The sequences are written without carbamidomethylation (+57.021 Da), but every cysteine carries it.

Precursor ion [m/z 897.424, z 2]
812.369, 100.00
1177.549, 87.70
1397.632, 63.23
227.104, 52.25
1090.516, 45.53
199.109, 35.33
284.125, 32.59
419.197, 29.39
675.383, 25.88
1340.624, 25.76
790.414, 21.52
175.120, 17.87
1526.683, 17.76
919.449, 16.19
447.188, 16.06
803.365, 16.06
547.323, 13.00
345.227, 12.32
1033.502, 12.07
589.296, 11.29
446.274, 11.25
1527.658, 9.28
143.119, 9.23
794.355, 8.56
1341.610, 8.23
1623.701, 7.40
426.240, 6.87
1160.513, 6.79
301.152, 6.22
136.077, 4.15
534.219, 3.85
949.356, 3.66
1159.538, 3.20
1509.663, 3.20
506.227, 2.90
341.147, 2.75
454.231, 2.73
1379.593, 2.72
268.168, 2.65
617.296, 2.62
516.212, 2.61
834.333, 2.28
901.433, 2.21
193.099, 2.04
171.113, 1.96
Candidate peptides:
#1 GLPEGYSGNEDQTTGIR | 99%
Modifications: none
Chemical formula: C74H116N22O30
Monoisotopic mass: 1792.8228 Da
Explained intensity: 87%
Bond coverage: 14 of 16
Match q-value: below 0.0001
What each peak is: 136.077 is immonium Y, 143.119 is a2, 171.113 is b2, 175.120 is y1, 199.109 is internal PE-CO, 227.104 is internal PE, 268.168 is b3, 284.125 is internal PEG, 345.227 is y3, 426.240 is a5, 446.274 is y4, 447.188 is internal PEGY, 454.231 is b5, 534.219 is internal PEGYS, 547.323 is y5, 617.296 is b6, 675.383 is y6, 790.414 is y7, 803.365 is y15-H2O^2+, 812.369 is y15^2+, 901.433 is y8-H2O, 919.449 is y8, 1033.502 is y9, 1090.516 is y10, 1159.538 is y11-H2O, 1160.513 is y11-NH3, 1177.549 is y11, 1340.624 is y12, 1397.632 is y13, 1509.663 is y14-NH3, 1526.683 is y14

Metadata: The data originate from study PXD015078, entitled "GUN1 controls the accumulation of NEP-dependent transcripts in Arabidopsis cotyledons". Sample organism: Arabidopsis thaliana. Sample conditions: strain: Col-0; genotype: wild type; material: seedlings (cotyledons); treatment: lincomycin; time: 6 days after sowing; extract: soluble protein fraction. The peptides come from proteins digested with trypsin. Note that the instrument was Q Exactive.